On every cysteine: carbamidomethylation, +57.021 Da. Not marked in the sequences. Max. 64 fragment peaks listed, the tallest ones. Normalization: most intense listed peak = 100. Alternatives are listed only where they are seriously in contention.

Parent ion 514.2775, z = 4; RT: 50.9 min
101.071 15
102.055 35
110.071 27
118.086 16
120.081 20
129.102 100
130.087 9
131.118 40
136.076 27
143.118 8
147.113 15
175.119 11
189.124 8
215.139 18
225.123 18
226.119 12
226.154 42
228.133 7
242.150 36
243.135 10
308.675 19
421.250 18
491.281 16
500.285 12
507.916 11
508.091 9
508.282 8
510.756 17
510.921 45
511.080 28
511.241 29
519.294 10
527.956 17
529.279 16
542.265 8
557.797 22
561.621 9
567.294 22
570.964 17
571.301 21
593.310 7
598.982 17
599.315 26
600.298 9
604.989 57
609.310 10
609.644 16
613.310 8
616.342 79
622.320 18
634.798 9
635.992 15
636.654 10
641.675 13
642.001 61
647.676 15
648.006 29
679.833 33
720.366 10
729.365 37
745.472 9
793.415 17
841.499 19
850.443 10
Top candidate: LQLNKVDEN[+0.9840]GTPKPSSLGR
P(correct): 0.99
Close rivals: nothing close
PTMs: deamidation on N9
Molecular formula: C87H148N26O31
Theoretical neutral mass: 2053.0804 Da
Error: +0.2 ppm
Explained intensity: 45%
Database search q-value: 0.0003
Peak identities: [(101.071, "Q immonium"), (102.055, "E immonium"), (175.119, "y(1)"), (225.123, "b(2)-NH3"), (242.150, "b(2)"), (308.675, "y(6)^2"), (421.250, "y(8)^2"), (491.281, "y(10)-H2O^2"), (500.285, "y(10)^2"), (519.294, "y(5)"), (529.279, "y(15)^3"), (557.797, "y(11)^2"), (567.294, "y(16)^3"), (599.315, "y(6)-NH3"), (604.989, "y(17)^3"), (613.310, "y(12)-H2O^2"), (616.342, "y(6)"), (622.320, "y(12)^2"), (647.676, "y(18)^3"), (648.006, "y(18)^3 iso1"), (679.833, "y(13)^2"), (720.366, "y(14)-H2O^2"), (729.365, "y(14)^2"), (793.415, "y(15)^2"), (841.499, "y(8)"), (850.443, "y(16)^2")]

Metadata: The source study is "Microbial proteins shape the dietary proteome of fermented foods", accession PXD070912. Conditions of this sample: material: tempeh; extract: SDS lysate, S-Trap tryptic peptides. The digesting enzyme was trypsin. The peptide ions were fragmented by HCD; the mass spectrometer was Orbitrap Exploris 480.